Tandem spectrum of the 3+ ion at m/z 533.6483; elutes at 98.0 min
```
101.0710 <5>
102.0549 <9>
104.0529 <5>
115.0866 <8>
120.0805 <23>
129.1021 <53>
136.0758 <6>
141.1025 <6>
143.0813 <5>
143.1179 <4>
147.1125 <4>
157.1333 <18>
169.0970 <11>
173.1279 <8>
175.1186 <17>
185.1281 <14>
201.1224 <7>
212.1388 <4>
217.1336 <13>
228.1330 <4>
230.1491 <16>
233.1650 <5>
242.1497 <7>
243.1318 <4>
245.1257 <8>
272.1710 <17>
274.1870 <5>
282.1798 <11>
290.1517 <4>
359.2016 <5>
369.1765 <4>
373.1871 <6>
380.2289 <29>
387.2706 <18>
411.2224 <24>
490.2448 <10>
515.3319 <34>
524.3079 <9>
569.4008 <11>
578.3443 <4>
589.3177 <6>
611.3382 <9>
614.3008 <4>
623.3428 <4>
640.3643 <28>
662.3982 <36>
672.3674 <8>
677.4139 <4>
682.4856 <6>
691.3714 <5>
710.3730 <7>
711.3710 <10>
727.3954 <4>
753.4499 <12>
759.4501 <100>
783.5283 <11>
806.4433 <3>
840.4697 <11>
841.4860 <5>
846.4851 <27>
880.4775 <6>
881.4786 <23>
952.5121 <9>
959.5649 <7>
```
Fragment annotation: y1+ +R = 175.1186 | y2+ +V = 274.1870 | y3+ +L = 387.2706 | y4+ +Q = 515.3319 | y5+ +F = 662.3982 | y6+ +P = 759.4501 | y6++ = 380.2289 | y7+ +S = 846.4851 | y8+ +L = 959.5649 | b2+ +TK = 230.1491 | b6+ = 640.3643 | b7+ +L = 753.4499 | b2-H2O+ = 212.1388 | b6-NH3+ = 623.3428 | int. PA-CO = 141.1025 | int. AL-CO = 157.1333 | int. PA = 169.0970 | int. LS-CO = 173.1279 | int. AL = 185.1281 | int. LS = 201.1224 | int. PF-CO = 217.1336 | int. QL = 242.1497 | int. LE = 243.1318 | int. PF = 245.1257 | int. PAL = 282.1798 | int. PFQ = 373.1871 | int. PALE = 411.2224 | int. PALEL = 524.3079 | int. PALELS = 611.3382 | imm(Q) = 101.0710 | imm(E) = 102.0549 | imm(F) = 120.0805
What it could be: {"TKPALELSPFQLVR": "99%"}
Mods: none; Formula: C74H123N19O20; Error: +2.4 ppm; Matched intensity: 66%; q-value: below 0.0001; Observed mass: 1597.923 Da

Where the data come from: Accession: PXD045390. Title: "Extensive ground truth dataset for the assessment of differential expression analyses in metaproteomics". The sample was digested using trypsin. Data were collected with HCD fragmentation on Orbitrap Exploris 480.